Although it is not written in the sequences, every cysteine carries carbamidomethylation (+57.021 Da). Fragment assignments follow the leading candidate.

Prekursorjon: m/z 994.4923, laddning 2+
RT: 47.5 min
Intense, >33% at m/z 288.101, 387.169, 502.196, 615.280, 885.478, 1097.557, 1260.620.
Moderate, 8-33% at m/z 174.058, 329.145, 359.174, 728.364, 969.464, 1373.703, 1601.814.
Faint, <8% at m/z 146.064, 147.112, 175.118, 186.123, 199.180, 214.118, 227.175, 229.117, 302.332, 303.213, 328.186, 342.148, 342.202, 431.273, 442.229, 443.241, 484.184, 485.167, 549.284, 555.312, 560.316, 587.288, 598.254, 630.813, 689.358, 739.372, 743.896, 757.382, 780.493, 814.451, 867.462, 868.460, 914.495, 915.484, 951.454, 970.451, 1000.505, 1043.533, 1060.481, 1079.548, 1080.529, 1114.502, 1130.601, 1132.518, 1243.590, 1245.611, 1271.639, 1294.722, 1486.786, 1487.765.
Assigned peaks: 502.196 = b4, 1097.557 = y9, 885.478 = y7, 615.280 = b5, 1260.620 = y10, 387.169 = b3, 288.101 = b2, 329.145 = internal-NVD, 1373.703 = y11, 728.364 = b6, 174.058 = b1, 359.174 = a3, 1601.814 = y13, 630.813 = y10++, 214.118 = internal-NV, 431.273 = y3, 1000.505 = y8, 1486.786 = y12, 560.316 = y4, 549.284 = y9++, 587.288 = a5, 485.167 = b4-NH3, 689.358 = y5, 146.064 = a1, 442.229 = internal-NVDL, 1080.529 = y9-NH3, 186.123 = internal-NV-CO, 342.202 = internal-DLL, 227.175 = internal-LL, 743.896 = y12++, 1243.590 = y10-NH3, 1079.548 = y9-H2O, 739.372 = internal-PVEEQR, 199.180 = internal-LL-CO, 867.462 = y7-H2O, 328.186 = internal-VDL, 229.117 = internal-DL, 484.184 = b4-H2O, 147.112 = y1, 598.254 = b5-NH3, 303.213 = y2
Top candidate: [Acetyl]-MNVDLLYPDPVEEQRK [99%]
Chemical formula: C87H138N22O29S | Matched intensity: 91% | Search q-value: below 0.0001 | From protein: SSU ribosomal protein S27E (QR46_1452, A0A132NWW1)

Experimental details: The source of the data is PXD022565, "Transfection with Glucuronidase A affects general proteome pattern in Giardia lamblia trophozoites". Source species: Giardia duodenalis assemblage B. Experimental condition: strain: WBC6; material: trophozoites; genotype: wild type (untransfected); medium: modified TYI-S-33. Proteins were proteolysed with trypsin. Fragmentation was carried out by HCD, with Q Exactive HF as the instrument.